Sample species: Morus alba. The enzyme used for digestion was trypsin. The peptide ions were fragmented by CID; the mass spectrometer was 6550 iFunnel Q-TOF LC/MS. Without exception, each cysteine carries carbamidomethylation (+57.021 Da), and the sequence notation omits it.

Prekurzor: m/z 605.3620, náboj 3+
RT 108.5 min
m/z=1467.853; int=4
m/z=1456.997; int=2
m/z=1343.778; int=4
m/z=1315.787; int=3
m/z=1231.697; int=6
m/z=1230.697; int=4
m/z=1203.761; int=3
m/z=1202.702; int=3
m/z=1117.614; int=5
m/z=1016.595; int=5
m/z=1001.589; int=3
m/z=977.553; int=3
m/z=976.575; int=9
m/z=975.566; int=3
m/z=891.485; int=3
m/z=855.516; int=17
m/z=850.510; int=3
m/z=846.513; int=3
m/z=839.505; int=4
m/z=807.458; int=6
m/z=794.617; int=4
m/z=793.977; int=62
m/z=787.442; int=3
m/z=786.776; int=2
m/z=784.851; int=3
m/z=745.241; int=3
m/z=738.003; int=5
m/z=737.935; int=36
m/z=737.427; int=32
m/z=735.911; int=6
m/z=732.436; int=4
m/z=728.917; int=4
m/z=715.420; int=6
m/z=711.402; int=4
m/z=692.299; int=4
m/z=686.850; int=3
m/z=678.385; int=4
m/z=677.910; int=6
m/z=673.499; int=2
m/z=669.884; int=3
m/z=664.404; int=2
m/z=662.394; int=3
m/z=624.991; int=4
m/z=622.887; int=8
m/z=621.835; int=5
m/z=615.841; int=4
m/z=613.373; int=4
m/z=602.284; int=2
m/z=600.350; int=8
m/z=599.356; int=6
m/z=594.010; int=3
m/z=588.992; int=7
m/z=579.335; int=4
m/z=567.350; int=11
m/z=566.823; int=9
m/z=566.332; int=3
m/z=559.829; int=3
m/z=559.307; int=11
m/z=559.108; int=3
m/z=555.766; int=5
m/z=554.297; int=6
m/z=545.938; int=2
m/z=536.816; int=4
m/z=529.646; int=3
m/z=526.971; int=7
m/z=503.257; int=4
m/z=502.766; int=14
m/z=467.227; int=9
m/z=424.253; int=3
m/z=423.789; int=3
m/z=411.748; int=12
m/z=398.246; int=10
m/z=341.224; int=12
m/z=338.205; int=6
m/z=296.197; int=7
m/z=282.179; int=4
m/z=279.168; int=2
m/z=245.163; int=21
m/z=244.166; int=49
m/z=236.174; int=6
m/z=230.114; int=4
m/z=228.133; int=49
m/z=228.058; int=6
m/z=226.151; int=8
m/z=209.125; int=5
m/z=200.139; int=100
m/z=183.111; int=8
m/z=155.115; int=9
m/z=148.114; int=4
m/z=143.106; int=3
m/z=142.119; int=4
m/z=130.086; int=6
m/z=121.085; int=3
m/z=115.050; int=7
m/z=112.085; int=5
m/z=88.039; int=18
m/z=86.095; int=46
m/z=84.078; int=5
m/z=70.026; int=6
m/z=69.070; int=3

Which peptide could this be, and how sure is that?
1. NLLTQLRPFFNLIPK [firm, 99%]

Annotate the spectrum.
m/z 86.095: imm. L/I
m/z 130.086: y1-NH3
m/z 200.139: a2
m/z 228.133: b2
m/z 230.114: int. TQ
m/z 244.166: y2
m/z 341.224: b3
m/z 411.748: b7-NH3(2+)
m/z 424.253: b4-H2O
m/z 566.332: y9(2+)
m/z 567.350: y5-NH3
m/z 599.356: precursor-H2O(3+)
m/z 615.841: b10(2+)
m/z 622.887: y10(2+)
m/z 678.385: y11-NH3(2+)
m/z 728.917: y12-NH3(2+)
m/z 737.427: y12(2+)
m/z 737.935: y12(2+) M+1
m/z 793.977: y13(2+)
m/z 839.505: b7
m/z 850.510: y14(2+)
m/z 975.566: y8
m/z 1202.702: a10
m/z 1230.697: b10
m/z 1231.697: b10 M+1

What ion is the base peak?
The peak at m/z 200.139 is the ion a2, which here means the first 2 residues (NL), charge 1+, minus CO.

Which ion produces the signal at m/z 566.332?
Identity of m/z 566.332: y9(2+) - the last 9 residues (RPFFNLIPK), charge 2+.

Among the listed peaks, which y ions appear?
y2, y8, y9, y10, y12, y13 and y14.

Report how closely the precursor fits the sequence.
The error is +1.5 ppm relative to the theoretical m/z of 605.3611.